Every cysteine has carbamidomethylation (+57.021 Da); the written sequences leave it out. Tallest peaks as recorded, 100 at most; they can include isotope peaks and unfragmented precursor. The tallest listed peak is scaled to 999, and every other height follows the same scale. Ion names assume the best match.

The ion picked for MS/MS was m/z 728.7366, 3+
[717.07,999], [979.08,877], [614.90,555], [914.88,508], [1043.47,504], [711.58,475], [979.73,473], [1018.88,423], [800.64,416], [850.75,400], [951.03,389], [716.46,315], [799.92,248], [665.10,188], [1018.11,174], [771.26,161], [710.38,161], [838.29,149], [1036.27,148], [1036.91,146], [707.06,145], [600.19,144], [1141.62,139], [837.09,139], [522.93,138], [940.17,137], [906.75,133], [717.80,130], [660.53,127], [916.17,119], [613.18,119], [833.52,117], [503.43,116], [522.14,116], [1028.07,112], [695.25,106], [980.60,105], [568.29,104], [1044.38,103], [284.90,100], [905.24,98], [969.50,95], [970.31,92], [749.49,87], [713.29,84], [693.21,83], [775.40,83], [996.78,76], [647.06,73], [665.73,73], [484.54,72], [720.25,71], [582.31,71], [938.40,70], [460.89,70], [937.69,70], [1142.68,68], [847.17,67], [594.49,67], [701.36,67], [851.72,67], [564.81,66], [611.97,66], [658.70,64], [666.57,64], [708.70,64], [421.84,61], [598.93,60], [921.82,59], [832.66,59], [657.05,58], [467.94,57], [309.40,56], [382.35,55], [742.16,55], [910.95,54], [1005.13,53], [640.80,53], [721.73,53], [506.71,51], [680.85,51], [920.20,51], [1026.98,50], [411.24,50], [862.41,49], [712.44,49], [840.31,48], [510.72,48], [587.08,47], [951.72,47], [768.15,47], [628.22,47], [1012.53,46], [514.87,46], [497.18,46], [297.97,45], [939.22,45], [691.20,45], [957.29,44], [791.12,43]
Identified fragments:
  503.43 y5
  568.29 b6-H2O
  614.90 y12++
  660.53 b14-H2O++
  771.26 y15++
  775.40 b16-H2O++
  799.92 y16++
  850.75 y17++
  914.88 y18++
  979.08 y20++
  1036.27 y21++
  1043.47 y10
  1044.38 y10 isotope
  1141.62 b12
  1142.68 b12 isotope
Top candidate: LNGAETGVLTGKPVVMNGSLAR
Probability: 0.98
Molecular formula: C93H162N28O30S; Monoisotopic mass: 2183.1732 Da; Protein: Glutamate dehydrogenase (C8U37_101216, A0A2T5IRC4); Protein positions: 187-208; Organism: Trichococcus patagoniensis; Neutral mass: 2183.188 Da; Order not shown by the fragments: G3-A4, V8-T10, G11-K12, P13-N17, G18-R22

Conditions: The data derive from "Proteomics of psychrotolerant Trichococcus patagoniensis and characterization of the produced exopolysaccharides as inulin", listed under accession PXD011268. Sample from Trichococcus patagoniensis. Sample details: strain: DSM 18806T; material: cells; treatment: growth at 0 °C; extract: French press lysate, in-gel tryptic digest; fraction: gel slice c. enzyme=trypsin. Instrument = LTQ Orbitrap; fragmentation = CID. Fragments were measured at unit resolution, so match them within 0.5 m/z.